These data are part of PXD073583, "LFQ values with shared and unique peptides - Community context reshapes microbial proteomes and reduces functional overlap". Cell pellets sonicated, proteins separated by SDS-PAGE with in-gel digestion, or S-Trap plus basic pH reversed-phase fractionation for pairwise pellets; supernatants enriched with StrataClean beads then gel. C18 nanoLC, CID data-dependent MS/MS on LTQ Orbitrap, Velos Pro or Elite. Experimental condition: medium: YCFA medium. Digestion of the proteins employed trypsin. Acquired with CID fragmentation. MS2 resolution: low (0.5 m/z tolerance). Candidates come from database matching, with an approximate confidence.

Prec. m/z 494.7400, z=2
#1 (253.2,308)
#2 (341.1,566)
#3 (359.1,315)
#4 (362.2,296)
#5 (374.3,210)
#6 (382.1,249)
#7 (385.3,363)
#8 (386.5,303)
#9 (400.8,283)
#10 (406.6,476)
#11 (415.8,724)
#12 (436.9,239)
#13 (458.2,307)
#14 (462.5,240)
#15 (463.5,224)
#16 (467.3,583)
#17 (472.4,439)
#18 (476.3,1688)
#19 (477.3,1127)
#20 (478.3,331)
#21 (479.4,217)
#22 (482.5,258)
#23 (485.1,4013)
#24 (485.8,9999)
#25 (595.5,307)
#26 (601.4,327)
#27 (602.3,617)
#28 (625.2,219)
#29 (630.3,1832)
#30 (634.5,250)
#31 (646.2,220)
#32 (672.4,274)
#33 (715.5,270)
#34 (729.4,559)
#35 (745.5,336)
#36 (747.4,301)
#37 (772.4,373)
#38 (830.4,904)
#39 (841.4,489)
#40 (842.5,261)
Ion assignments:
mz,ion
467.3,y3 +YER
630.3,y4 +Y
729.4,y5 +V
830.4,y6 +T
415.8,y6 2+
485.8,p-H2O 2+
Call: SATVYYER 98%
Molecular formula: C44H65N11O15; Monoisotopic mass: 987.4662 Da; Precursor mass error: -0.7 ppm; Backbone bonds with an ion: 4 of 7; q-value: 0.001; Protein match: Glycosyltransferase involved in cell wall bisynthesis (SAMN02745229_03875, A0A1M6FAJ6)